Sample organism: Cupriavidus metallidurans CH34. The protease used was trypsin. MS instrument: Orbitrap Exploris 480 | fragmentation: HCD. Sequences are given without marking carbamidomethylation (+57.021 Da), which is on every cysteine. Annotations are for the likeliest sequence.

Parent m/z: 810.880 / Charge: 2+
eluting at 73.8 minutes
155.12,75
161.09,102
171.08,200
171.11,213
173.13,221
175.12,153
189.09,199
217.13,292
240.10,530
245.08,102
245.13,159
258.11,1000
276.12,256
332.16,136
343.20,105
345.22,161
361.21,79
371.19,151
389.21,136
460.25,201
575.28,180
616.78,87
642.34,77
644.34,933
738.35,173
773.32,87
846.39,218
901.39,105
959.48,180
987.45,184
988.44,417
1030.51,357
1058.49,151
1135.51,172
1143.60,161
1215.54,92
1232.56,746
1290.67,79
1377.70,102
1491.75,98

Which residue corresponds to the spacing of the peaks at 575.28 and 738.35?
gap=163.07; residue=tyrosine (Y); residue mass=163.06

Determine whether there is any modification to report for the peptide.
The answer is no.

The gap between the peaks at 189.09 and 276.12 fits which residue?
The spacing comes out at 87.03. That corresponds to serine (S), residue mass 87.03.

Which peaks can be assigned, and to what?
389.21: y3 +NQK
460.25: y4 +A
575.28: y5 +D
738.35: y6 +Y
901.39: y7 +Y
988.44: y8 +S
1135.51: y9 +F
616.78: y10++ +P
189.09: b2 +TS
276.12: b3 +S
1232.56: b11
1215.54: y10-NH3
171.08: b2-H2O
258.11: b3-H2O
371.19: b4-H2O
161.09: a2
217.13: int. PF-CO
245.13: int. PF
332.16: int. PFS

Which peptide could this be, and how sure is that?
TSSIPFSYYDANQK
ID confidence: confident, 99%

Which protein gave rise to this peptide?
Glutamate and aspartate transporter subunit periplasmic-binding component of ABC superfamily (gltI, Q1LRJ8), residues 48 to 61.

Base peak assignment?
The ion b3-H2O gives the peak at m/z 258.11; it corresponds to the first 3 residues (TSS), charge 1+ after loss of water.